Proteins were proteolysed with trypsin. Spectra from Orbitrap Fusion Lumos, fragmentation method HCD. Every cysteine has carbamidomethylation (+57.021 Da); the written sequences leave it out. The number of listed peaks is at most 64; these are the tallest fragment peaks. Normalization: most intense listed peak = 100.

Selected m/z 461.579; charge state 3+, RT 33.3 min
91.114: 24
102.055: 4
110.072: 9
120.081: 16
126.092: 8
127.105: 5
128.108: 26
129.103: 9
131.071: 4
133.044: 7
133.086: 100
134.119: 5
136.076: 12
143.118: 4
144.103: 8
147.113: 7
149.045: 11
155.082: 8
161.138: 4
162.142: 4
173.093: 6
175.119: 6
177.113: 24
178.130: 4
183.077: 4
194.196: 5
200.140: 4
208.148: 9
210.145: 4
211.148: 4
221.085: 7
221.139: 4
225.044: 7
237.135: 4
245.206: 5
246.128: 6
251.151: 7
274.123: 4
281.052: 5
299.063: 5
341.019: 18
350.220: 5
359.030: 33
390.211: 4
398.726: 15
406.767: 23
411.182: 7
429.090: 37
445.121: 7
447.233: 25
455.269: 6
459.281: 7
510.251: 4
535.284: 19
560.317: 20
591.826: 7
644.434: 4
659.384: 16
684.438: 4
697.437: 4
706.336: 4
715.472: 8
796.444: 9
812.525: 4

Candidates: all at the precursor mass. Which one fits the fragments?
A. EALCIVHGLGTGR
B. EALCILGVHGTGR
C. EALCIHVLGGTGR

Final answer: C, EALCIHVLGGTGR.

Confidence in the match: firm
Labelled peaks: 102.055 (a(1)), 110.072 (imm H), 133.044 (imm C(cam)), 173.093 (a(2)), 175.119 (y(1)), 183.077 (b(2)-18), 350.220 (int IHV), 390.211 (y(4)), 398.726 (y(8)(2+)), 411.182 (int CIH), 447.233 (y(5)), 455.269 (y(9)(2+)), 510.251 (int CIHV), 535.284 (y(10)(2+)), 560.317 (y(6)), 591.826 (y(11)(2+)), 659.384 (y(7)), 706.336 (b(6)-18), 796.444 (y(8))